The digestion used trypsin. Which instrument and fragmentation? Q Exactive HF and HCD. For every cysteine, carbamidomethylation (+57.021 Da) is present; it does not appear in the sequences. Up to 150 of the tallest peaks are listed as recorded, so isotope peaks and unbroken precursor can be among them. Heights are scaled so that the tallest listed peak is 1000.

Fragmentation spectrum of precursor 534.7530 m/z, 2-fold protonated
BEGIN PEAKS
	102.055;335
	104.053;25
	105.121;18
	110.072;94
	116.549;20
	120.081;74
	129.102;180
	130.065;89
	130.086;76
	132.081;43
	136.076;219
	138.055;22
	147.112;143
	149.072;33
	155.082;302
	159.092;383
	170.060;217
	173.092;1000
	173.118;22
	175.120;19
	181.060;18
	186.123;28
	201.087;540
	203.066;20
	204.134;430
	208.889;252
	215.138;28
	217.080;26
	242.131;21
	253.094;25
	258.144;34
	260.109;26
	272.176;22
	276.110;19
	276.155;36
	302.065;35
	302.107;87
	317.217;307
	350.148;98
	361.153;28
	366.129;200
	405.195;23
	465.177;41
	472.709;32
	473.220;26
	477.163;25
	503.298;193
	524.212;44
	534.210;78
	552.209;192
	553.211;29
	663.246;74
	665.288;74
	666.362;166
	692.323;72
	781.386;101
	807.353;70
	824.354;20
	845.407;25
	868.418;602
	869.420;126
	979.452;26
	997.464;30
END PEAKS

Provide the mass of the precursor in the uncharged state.
1067.491 Da, which is the difference m/z − 1.00728 multiplied by 2.

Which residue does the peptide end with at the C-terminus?
K = lysine.

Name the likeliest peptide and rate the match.
AESDYWIGK
Posterior probability: 99%

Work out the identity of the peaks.
102.055 (imm(E)); 129.102 (y1-H2O); 130.086 (y1-NH3); 136.076 (imm(Y)); 147.112 (y1); 159.092 (imm(W)); 173.092 (a2); 186.123 (y2-H2O); 201.087 (b2); 203.066 (internal SD); 204.134 (y2); 217.080 (internal ES); 317.217 (y3); 350.148 (internal YW); 366.129 (internal SDY); 465.177 (internal DYW); 503.298 (y4); 552.209 (internal SDYW); 553.211 (internal SDYW+i); 666.362 (y5); 781.386 (y6); 868.418 (y7); 869.420 (y7+i); 979.452 (y8-H2O); 997.464 (y8)

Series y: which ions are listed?
y1, y2, y3, y4, y5, y6, y7 and y8.

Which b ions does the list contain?
b2.